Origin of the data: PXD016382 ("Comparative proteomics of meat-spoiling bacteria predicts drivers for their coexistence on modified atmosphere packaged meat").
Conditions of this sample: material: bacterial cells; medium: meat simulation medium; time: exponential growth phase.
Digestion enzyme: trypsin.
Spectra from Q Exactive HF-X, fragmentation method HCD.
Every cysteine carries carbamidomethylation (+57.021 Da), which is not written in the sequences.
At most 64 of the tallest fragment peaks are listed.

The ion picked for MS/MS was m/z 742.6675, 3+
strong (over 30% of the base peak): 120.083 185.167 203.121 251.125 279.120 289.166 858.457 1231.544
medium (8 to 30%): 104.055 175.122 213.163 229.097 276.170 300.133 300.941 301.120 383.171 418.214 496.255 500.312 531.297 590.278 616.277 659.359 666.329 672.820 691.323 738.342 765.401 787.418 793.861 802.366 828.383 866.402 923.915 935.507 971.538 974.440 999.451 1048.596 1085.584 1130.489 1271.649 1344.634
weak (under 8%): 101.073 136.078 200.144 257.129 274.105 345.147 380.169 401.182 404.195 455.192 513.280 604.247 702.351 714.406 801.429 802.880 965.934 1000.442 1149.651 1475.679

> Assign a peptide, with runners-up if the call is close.
FMTDGAQMITMGNHTWDNR 0.99

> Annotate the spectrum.
imm(Q)	101.07
imm(M)	104.06
imm(F)	120.08
y1	175.12
a2	251.13
internal GAQ	257.13
internal TDG	274.11
b2	279.12
y2	289.17
internal TDGA	345.15
b3	380.17
y3	404.20
y4	590.28
y10^2+	616.28
y11^2+	672.82
y5	691.32
y12^2+	738.34
y13-17^2+	793.86
y13^2+	802.37
y6	828.38
y15^2+	866.40
y16^2+	923.92
y17-17^2+	965.93
y17^2+	974.44
y8	999.45
y9	1130.49
y10	1231.54
y11	1344.63
y12	1475.68
Further peaks fit a co-eluting peptide: LVGENIAQQLENR/2 at m/z 742.41, with b2 213.16, y3 418.21, y4 531.30, y5 659.36, y6 787.42, y7 858.46, y8 971.54, y9 1085.58, y11 1271.65